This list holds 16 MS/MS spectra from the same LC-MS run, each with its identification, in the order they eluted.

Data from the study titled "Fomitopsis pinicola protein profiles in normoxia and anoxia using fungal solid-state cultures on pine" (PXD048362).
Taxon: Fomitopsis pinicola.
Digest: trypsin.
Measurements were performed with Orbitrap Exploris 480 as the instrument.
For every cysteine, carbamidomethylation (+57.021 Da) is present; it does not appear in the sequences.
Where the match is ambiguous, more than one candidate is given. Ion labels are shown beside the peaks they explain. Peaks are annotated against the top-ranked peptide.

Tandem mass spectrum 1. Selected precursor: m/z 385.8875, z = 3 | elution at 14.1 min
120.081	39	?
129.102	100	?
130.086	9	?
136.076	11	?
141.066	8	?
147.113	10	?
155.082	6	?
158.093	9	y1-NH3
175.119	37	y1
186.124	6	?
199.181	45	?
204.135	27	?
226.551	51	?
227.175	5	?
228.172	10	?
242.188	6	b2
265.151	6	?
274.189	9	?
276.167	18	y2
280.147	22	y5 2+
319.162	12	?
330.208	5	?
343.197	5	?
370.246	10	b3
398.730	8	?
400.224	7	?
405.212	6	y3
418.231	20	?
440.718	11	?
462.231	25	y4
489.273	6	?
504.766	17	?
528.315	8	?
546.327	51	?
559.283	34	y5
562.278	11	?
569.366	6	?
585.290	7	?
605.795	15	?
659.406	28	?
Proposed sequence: LKQINPGETR
ID confidence: high, 99%
Protein: Probable beta-glucosidase G (FOMPIDRAFT_98148, S8DUK8)
Residues whose order the peaks leave open: L1-K2, I4-N5

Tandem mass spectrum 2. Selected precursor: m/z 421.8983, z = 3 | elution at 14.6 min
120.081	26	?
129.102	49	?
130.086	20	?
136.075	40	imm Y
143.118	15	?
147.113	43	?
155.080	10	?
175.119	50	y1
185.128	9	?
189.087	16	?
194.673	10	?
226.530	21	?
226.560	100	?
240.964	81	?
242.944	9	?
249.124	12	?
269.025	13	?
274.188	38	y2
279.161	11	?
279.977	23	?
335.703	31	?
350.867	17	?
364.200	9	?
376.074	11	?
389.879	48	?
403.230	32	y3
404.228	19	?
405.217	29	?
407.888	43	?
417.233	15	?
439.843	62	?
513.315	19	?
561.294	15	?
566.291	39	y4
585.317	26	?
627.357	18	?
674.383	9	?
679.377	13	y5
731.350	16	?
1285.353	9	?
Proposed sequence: NRKGELYEVR
ID confidence: high, 99%
Protein: Glucose-methanol-choline oxidoreductase N-terminal domain-containing protein (FOMPIDRAFT_158549, S8ER84)
Residues whose order the peaks leave open: N1-E5

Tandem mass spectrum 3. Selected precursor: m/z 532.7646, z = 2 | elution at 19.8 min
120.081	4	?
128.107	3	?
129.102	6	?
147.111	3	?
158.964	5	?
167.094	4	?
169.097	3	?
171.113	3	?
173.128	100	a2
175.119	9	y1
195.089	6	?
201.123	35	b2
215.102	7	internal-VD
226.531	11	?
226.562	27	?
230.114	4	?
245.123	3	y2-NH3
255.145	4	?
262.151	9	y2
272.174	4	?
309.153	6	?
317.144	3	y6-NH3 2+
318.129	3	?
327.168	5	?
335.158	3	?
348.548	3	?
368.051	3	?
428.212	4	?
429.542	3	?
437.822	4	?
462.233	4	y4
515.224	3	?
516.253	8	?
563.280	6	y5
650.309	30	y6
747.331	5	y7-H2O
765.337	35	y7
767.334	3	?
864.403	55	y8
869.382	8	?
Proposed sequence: SIVDSTAESR
ID confidence: high, 99%
Protein: Uncharacterized protein (FOMPIDRAFT_1053948, S8DR29)
Residues whose order the peaks leave open: S1-I2, A7-E8

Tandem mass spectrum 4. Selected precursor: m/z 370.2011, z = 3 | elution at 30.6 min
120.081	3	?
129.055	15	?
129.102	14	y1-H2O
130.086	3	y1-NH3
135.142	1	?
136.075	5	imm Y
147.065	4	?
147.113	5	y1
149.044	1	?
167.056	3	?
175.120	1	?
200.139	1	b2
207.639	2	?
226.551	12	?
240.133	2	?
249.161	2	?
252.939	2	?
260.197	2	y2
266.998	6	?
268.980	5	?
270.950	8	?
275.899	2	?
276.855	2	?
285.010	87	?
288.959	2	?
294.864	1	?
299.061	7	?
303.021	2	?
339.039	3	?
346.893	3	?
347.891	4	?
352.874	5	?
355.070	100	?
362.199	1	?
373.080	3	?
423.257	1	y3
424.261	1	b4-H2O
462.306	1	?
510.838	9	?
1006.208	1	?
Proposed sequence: AKELDEYLK
ID confidence: fairly high, 90%
Protein: Amidase domain-containing protein (FOMPIDRAFT_1045800, S8FTI5)
Residues whose order the peaks leave open: A1-K2, E3-E6

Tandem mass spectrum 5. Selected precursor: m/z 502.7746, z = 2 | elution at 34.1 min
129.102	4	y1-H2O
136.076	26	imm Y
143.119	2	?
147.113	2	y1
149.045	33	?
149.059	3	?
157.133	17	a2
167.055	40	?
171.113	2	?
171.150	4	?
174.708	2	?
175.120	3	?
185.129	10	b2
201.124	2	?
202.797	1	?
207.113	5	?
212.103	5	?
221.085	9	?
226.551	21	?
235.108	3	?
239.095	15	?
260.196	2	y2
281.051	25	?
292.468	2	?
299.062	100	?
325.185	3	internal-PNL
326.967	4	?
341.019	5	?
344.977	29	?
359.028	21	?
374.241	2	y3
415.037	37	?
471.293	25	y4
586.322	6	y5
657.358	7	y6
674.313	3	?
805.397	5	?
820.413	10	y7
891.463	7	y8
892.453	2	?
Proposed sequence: LAYADPNLK
ID confidence: high, 99%
Residues whose order the peaks leave open: none

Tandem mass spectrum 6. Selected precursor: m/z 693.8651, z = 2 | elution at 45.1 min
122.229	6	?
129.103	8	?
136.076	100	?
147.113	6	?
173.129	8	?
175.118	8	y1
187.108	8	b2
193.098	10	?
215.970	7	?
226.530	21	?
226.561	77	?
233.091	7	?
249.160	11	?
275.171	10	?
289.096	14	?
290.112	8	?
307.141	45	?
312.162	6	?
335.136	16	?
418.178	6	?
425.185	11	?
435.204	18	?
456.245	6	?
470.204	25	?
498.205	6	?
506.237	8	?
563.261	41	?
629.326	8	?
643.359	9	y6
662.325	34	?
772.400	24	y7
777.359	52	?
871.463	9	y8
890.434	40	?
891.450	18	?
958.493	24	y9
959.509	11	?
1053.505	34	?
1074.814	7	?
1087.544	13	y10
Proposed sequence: VSLESVENSPAVR
ID confidence: fairly high, 90%
Residues whose order the peaks leave open: V1-S2, N8-V12
Apparently also in the isolation window: GGGYYLDVGACQK [z=2] - 147.113 = y1, 275.171 = y2, 335.136 = b4, 435.204 = y3, 506.237 = y4, 563.261 = y5, 777.359 = y7, 1053.505 = y9

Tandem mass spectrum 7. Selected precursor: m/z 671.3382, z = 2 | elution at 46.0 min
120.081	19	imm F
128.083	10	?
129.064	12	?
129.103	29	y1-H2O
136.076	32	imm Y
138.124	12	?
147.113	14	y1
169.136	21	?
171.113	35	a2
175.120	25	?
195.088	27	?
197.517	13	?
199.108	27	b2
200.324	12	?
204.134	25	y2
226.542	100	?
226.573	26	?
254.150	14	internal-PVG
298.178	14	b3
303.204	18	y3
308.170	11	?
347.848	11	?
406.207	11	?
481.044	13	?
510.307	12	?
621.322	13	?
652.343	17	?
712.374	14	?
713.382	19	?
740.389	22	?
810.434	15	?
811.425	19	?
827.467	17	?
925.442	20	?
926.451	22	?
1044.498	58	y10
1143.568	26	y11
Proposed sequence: TPVGGETFSYVGK
ID confidence: fairly high, 90%
Residues whose order the peaks leave open: T1-P2, G4-Y10

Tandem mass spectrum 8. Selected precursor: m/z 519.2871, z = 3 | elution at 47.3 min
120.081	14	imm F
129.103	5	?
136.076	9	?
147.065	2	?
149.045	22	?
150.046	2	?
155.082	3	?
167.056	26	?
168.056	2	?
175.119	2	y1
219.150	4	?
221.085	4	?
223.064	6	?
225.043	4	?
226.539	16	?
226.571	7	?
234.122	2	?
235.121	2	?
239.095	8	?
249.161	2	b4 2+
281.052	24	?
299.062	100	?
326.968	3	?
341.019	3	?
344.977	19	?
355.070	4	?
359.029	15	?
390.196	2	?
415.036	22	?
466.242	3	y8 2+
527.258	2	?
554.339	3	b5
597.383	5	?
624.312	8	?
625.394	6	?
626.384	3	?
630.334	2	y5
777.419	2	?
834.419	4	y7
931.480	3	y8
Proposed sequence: RLNIGAPGFNNLNR
ID confidence: fairly high, 90%
Protein: Tubulin alpha chain (FOMPIDRAFT_1040363, S8EJU1)
Residues whose order the peaks leave open: R1-I4, G8-F9, N10-N13

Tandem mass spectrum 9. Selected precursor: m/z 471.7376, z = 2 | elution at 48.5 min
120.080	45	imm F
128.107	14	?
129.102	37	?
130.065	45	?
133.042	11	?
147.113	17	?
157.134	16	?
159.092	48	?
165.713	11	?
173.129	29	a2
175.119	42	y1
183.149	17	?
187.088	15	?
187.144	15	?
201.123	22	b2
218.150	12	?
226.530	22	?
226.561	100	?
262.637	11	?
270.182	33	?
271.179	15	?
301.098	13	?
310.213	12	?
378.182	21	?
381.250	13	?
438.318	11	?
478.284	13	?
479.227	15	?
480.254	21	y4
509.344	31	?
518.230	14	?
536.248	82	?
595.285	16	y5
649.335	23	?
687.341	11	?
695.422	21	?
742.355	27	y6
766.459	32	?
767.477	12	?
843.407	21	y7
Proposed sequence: VTFDGFTR
ID confidence: high, 99%
Protein: FACT complex subunit POB3 (FOMPIDRAFT_1128358, S8E236)
Residues whose order the peaks leave open: G5-T7

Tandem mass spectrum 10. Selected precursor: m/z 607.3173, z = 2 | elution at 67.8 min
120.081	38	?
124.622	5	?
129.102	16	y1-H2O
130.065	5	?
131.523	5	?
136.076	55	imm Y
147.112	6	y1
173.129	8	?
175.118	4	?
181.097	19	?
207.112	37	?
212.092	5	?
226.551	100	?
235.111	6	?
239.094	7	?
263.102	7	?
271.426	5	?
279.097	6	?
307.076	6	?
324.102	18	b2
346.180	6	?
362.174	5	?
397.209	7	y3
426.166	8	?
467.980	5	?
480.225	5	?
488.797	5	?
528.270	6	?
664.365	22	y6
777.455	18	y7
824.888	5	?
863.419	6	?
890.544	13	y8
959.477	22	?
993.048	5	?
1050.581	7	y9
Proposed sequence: YCLIGPLSYK
ID confidence: high, 99%
Residues whose order the peaks leave open: G5-L7, S8-Y9

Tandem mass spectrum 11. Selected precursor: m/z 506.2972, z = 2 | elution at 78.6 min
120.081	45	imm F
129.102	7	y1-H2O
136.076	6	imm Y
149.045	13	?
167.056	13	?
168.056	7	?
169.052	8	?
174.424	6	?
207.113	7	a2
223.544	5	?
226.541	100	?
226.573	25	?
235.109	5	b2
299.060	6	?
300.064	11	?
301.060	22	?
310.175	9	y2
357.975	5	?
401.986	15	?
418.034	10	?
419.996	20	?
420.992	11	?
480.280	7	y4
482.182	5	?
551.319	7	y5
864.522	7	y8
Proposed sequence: FSLLAGLYK
ID confidence: high, 99%
Protein: CAAX prenyl protease (FOMPIDRAFT_1150347, S8FEW6)
Residues whose order the peaks leave open: G6-L7, Y8-K9

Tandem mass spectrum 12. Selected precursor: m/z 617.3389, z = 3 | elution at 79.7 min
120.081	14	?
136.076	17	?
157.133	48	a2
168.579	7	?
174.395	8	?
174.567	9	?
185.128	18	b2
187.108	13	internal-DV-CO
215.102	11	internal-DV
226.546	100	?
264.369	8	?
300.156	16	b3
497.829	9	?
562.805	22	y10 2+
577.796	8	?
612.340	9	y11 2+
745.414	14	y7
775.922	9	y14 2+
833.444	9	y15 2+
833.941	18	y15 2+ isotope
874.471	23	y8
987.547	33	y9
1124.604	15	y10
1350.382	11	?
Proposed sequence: ALDVLDVHLESGEILAR
ID confidence: fairly high, 90%
Residues whose order the peaks leave open: A1-L2, V4-D6, S11-R17

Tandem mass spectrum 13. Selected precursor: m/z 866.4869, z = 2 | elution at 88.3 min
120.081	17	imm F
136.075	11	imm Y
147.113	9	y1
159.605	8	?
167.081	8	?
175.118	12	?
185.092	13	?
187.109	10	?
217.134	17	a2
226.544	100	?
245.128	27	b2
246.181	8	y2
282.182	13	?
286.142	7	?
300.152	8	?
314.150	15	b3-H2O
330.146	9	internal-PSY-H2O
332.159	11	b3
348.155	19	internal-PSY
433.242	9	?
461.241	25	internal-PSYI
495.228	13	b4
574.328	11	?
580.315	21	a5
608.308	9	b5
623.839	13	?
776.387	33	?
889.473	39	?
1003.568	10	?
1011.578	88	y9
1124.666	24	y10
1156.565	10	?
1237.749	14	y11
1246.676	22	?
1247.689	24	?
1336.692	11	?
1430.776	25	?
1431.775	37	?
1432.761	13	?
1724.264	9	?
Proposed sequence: FPSYILPQLQVAEVK
ID confidence: high, 99%
Protein: Enhancer of mRNA-decapping protein 4 WD40 repeat region domain-containing protein (FOMPIDRAFT_1026825, S8ESN7)
Residues whose order the peaks leave open: F1-P2, P7-E13

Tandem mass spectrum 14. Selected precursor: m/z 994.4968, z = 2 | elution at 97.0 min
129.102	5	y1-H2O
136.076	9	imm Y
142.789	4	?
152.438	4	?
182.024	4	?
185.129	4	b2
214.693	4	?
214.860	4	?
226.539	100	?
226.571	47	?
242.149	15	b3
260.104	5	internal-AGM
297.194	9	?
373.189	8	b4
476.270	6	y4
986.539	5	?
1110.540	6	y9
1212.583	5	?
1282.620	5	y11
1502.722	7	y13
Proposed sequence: IAGMLGYATWADYVTEVK
ID confidence: fairly high, 90%
Protein: Metalloprotease (FOMPIDRAFT_159018, S8FVW8)
Residues whose order the peaks leave open: I1-A2, G6-Y7, A8-T9, W10-V14, T15-K18

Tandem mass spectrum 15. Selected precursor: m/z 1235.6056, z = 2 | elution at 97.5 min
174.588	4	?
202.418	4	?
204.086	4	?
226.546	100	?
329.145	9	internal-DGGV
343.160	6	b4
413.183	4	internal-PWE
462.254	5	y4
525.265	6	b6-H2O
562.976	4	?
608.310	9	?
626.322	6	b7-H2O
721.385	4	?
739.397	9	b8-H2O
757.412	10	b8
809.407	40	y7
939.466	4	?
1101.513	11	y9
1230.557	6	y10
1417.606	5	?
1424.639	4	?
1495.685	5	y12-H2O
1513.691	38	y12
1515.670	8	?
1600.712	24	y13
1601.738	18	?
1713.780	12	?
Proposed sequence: LDGGVTTLLSPWEYEPYSSVEK
ID confidence: fairly high, 90%
Protein: pectinesterase (FOMPIDRAFT_129155, S8E3J3)
Residues whose order the peaks leave open: L1-G4, V5-L8, P11-W12, Y14-E15, P16-S18, S19-K22

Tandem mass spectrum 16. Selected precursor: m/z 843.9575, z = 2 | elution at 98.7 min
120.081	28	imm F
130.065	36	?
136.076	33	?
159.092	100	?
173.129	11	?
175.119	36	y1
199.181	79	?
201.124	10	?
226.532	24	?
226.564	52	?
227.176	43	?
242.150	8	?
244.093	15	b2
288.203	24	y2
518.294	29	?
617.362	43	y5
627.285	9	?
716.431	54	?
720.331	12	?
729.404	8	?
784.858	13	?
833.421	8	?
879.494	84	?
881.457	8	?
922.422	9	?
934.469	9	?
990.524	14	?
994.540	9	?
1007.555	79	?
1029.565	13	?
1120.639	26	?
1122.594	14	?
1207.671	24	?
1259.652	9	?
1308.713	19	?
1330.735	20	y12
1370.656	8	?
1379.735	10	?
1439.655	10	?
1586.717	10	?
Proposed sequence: NELPDAGLIFDTLLR
ID confidence: fairly high, 90%
Protein: Linoleate diol synthase (FOMPIDRAFT_99109, S8FQU7)
Residues whose order the peaks leave open: N1-E2, P4-F10, D11-L13